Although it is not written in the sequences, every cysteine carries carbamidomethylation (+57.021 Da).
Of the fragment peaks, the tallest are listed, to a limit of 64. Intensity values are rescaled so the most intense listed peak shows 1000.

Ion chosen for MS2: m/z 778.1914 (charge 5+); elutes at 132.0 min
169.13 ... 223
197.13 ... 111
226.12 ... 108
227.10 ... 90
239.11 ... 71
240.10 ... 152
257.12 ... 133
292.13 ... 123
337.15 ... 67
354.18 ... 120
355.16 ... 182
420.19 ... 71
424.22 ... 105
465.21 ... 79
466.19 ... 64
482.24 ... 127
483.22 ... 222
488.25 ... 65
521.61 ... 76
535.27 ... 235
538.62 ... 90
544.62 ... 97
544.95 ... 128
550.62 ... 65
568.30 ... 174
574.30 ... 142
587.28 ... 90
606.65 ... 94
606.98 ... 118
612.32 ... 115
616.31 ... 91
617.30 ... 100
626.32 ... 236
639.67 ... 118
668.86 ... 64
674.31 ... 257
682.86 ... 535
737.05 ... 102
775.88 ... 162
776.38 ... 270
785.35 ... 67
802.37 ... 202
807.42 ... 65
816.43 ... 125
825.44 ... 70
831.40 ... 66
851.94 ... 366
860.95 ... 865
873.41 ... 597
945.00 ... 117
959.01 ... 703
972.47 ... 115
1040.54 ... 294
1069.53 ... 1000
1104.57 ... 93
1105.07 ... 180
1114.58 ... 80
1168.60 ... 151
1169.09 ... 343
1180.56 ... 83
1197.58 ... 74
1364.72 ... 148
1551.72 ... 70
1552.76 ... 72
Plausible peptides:
#1 RPLEQQQPHHIPTSAPVYQQPQ[+0.9840]QQPVAQSYGGYK: 35%
#2 RPLEQQQPHHIPTSAPVYQQPQQ[+0.9840]QPVAQSYGGYK: 25%
#3 RPLEQQQPHHIPTSAPVYQQPQQQ[+0.9840]PVAQSYGGYK: 15%
#4 RPLEQQQPHHIPTSAPVYQQ[+0.9840]PQQQPVAQSYGGYK: 10%
Protein: LIM and SH3 domain protein 1 (LASP1, Q14847)
Taxon: Homo sapiens
Measured neutral mass: 3885.921 Da
Fragment assignments, taking the likeliest candidate: y4 = 424.22 | y5 = 587.28 | y6 = 674.31 | y7 = 802.37 | y8 = 873.41 | y9 = 972.47 | y10 = 1069.53 | y10++ = 535.27 | y11 = 1197.58 | y14++ = 776.38 | b9 = 1114.58 | b10++ = 626.32 | b11 = 1364.72 | b11++ = 682.86 | b13+++ = 521.61 | b14++ = 825.44 | b14+++ = 550.62 | b15++ = 860.95 | b15+++ = 574.30 | b16+++ = 606.65 | b17++ = 959.01 | b17+++ = 639.67 | b18++ = 1040.54 | b19++ = 1104.57 | b20++ = 1168.60 | y7-NH3 = 785.35 | y11-NH3 = 1180.56 | y15-H2O++ = 831.40 | b14-H2O++ = 816.43 | b15-H2O++ = 851.94 | internal PV-CO = 169.13 | internal PV = 197.13 | internal QP = 226.12 | internal PQ[+0.9840] = 227.10 | internal QQ = 257.12 | internal YQ = 292.13 | internal QQP = 354.18 | internal QPQ[+0.9840] = 355.16 | internal YQQ = 420.19 | internal QQQP = 482.24 | internal QQPQ[+0.9840] = 483.22 | internal PVYQ = 488.25 | internal PVYQQ = 616.31 | b16+++ M+1 = 606.98 | b19++ M+1 = 1105.07 | b20++ M+1 = 1169.09

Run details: The origin of the sample is Homo sapiens. Sample conditions: strain: U2OS; material: whole cell lysate; method: SILAC (light vs heavy arginine), Q Exactive Top10 DDA. The protease here was trypsin. The spectra were recorded with HCD fragmentation.